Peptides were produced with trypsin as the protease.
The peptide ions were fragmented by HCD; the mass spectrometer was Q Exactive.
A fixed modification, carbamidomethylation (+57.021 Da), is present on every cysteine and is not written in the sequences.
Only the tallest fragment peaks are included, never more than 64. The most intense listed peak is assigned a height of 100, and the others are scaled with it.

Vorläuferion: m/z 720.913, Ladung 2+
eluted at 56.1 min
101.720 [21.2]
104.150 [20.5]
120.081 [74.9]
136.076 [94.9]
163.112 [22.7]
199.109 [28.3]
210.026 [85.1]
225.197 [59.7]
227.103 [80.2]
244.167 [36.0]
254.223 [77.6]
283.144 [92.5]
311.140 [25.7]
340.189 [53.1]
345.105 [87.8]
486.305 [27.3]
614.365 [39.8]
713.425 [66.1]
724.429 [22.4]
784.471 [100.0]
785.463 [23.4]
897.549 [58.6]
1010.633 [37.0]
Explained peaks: 784.471 = y7, 120.081 = immonium F, 713.425 = y6, 897.549 = y8, 340.189 = internal PEL, 614.365 = y5, 1010.633 = y9, 486.305 = y4
Ranked matches:
  GFPELLAVQPTIR | 0.99
Modified residues: none | Cleavages seen: 6 of 12 | Neutral mass: 1439.811 Da | Stretches of unproven order: G1-E4, P10-R13